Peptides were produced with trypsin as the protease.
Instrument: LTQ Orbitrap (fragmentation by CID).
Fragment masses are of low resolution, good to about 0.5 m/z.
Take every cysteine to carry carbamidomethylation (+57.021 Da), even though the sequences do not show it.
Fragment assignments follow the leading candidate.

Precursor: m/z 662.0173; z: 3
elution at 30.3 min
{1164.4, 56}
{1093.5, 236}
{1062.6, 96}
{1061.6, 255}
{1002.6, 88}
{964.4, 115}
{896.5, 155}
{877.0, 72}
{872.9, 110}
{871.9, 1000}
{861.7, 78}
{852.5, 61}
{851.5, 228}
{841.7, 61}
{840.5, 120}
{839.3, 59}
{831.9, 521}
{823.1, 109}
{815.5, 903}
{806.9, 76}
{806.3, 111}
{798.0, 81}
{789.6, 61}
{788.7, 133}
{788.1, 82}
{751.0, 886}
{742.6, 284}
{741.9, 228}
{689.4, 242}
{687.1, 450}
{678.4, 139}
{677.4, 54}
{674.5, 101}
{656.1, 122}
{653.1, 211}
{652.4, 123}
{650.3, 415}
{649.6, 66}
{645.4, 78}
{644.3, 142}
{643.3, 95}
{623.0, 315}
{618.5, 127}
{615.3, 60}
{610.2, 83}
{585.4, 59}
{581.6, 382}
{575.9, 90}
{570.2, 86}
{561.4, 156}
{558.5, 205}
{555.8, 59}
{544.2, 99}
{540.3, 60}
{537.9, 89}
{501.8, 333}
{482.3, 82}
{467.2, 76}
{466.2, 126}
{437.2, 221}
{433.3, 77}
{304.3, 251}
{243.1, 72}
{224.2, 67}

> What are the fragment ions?
224.2 b2-H2O; 304.3 y2; 433.3 y3; 437.2 y7^2; 466.2 b4-H2O; 501.8 y8^2; 544.2 y13^3 or y4-NH3; 558.5 y9^2; 561.4 y4; 581.6 y14^3; 623.0 y10^2; 674.5 y5; 687.1 y11^2; 741.9 y12-H2O^2; 751.0 y12^2; 815.5 y13^2; 831.9 b14-H2O^2; 851.5 b7-H2O; 871.9 y14^2; 896.5 b15-H2O^2; 1002.6 y8

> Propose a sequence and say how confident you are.
QLLEQQEIEAQIKEER
Assignment confidence: 99%

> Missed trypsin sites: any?
No cut occurred after K13, so the count is 1.